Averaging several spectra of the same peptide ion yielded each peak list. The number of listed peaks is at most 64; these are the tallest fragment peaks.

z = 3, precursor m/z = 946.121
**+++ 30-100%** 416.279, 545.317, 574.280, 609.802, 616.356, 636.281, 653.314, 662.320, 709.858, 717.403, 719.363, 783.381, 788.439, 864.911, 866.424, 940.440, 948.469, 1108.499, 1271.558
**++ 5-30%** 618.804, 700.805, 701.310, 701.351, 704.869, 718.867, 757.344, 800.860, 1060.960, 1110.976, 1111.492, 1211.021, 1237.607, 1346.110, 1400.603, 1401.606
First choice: IASIHAASDPTTASIEYC[+57.0215]C[+57.0215]ATAEGLVK - probable
Calculated mass: 2835.3419 Da; Residues the ladder does not order: I1-D9, P10-A13, G24-K27
Annotation:
y4	416.279
y5	545.317
b12-H2O 2+	574.280
b13-H2O 2+	609.802
y6	616.356
b13 2+	618.804
y11 2+	636.281
b14-H2O 2+	653.314
b14 2+	662.320
y12 2+	700.805
y12 2+ isotope	701.310
b15-H2O 2+	709.858
y7	717.403
b15 2+	718.867
b15 2+ isotope	719.363
y13 2+	757.344
b16 2+	783.381
y8	788.439
y14 2+	800.860
b17 2+	864.911
b9	866.424
p-NH3 3+	940.440
y9	948.469
y10	1108.499
b21 2+	1110.976
b21 2+ isotope	1111.492
b23 2+	1211.021
y11	1271.558
y12	1400.603
y12 isotope	1401.606

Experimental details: Sample: Zea mays. Fragmented by CID.